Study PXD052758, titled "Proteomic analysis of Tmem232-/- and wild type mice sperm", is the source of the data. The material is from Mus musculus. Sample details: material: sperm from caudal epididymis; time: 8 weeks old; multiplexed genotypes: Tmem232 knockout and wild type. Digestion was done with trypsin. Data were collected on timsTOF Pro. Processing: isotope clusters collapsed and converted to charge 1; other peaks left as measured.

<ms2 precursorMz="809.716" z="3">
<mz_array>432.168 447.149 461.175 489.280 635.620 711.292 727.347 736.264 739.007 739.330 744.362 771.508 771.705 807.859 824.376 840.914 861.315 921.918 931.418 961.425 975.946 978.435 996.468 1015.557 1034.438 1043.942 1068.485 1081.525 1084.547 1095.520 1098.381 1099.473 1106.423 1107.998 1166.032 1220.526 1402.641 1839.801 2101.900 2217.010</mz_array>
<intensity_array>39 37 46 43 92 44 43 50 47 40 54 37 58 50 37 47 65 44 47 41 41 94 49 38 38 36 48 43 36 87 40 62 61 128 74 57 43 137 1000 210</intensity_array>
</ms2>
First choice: VLIFDDSFEHEVWQDASSFR
Probability: 90%
PTMs: none
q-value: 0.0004
Protein's organism: Mus musculus
Observed mass: 2426.126 Da
Annotation: 2101.900 y17, 1839.801 y15, 1107.998 y18²⁺, 1095.520 y9, 1099.473 y18-NH3²⁺, 996.468 y8, 921.918 b15-H2O²⁺